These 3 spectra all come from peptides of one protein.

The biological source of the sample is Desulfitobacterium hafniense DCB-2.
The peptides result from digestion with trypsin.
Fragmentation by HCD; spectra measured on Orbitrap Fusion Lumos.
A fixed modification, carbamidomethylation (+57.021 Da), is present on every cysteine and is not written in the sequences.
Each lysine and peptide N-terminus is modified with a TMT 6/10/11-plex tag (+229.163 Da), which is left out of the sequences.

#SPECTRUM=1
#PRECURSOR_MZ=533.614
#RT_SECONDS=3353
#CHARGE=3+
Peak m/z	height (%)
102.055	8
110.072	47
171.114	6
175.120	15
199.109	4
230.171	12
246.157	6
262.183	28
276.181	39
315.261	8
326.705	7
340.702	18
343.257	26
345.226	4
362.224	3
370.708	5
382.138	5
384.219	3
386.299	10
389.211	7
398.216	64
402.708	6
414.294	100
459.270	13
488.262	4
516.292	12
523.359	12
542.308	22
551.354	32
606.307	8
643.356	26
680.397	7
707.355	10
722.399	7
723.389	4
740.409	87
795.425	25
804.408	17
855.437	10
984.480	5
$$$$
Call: LAHEDPTM(ox)NVAR (99%)
Annotation:
b(2) 414.294
y(7)-CH4SO 740.409
b(5)(2+) 398.216
Imm-H 110.072
b(3)(2+) 276.181
b(3) 551.354
b(1) 343.257
y(6)-CH4SO 643.356
b(5) 795.425
y(5)-CH4SO 542.308
b(4)(2+) 340.702
y(7) 804.408
y(1) 175.120
y(4) 459.270
intact tag 230.171
a(3) 523.359
a(2) 386.299
y(6) 707.355
y(8)-CH4SO 855.437
a(1) 315.261
Imm-E 102.055
y(5) 606.307
b(4) 680.397
b(5)-H2O(2+) 389.211
y(2) 246.157
internal VA 171.114
y(7)(2+) 402.708
y(7)-CH4SO(2+) 370.708
internal HED 382.138
y(9)-CH4SO 984.480
y(3) 345.226
b(7)-H2O(2+) 488.262
internal PT 199.109

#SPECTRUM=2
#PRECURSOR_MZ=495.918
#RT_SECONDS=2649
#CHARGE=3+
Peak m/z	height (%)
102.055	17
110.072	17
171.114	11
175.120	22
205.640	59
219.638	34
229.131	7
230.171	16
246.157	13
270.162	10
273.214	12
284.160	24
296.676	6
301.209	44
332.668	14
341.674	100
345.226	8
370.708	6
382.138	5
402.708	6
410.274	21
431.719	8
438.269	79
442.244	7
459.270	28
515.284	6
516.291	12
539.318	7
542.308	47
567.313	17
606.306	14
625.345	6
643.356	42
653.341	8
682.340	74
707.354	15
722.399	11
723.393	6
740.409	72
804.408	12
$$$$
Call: AHEDPTM(ox)NVAR (99%)
Annotation:
b(4)(2+) 341.674
b(2) 438.269
b(4) 682.340
y(7)-CH4SO 740.409
y(5)-CH4SO 542.308
b(1) 301.209
y(6)-CH4SO 643.356
b(2)(2+) 219.638
y(4) 459.270
b(3)(2+) 284.160
y(1) 175.120
a(2) 410.274
Imm-E 102.055
b(3) 567.313
Imm-H 110.072
intact tag 230.171
y(6) 707.354
y(5) 606.306
b(4)-H2O(2+) 332.668
y(2) 246.157
a(1) 273.214
y(7) 804.408
internal VA 171.114
b(6)-H2O(2+) 431.719
y(3) 345.226
y(2)-NH3 229.131
y(4)-NH3 442.244
a(3) 539.318
y(7)(2+) 402.708
y(7)-CH4SO(2+) 370.708
internal HED 382.138

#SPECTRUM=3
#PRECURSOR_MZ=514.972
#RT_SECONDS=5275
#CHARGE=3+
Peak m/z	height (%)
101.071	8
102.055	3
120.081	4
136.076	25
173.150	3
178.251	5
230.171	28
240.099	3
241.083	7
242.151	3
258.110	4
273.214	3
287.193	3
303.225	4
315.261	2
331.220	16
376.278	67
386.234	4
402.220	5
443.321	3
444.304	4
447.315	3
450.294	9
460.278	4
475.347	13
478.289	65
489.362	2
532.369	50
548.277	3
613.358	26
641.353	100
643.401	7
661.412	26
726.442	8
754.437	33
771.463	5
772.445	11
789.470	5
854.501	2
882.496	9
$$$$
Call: TFYLQEGVK (99%)
Annotation:
b(3) 641.353
y(1) 376.278
b(2) 478.289
y(3) 532.369
b(4) 754.437
intact tag 230.171
a(3) 613.358
y(4) 661.412
Imm-Y 136.076
b(1) 331.220
y(2) 475.347
y(5)-NH3 772.445
a(2) 450.294
b(5) 882.496
Imm-Q 101.071
a(4) 726.442
y(4)-H2O 643.401
y(5)-H2O 771.463
y(5) 789.470
b(2)-H2O 460.278
internal QE 258.110
Imm-F 120.081
a(1) 303.225
y(5)-H2O(2+) 386.234
internal QE-H2O 240.099
Imm-E 102.055
internal LQ 242.151
a(5) 854.501

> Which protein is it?
4-phytase (Dhaf_0453, B8G1Z7).

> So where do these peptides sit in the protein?
TFYLQEGVK (107-115), LAHEDPTMNVAR (441-452), AHEDPTMNVAR (442-452).

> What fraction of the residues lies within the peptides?
Sequence coverage: 21/526 residues, 4%.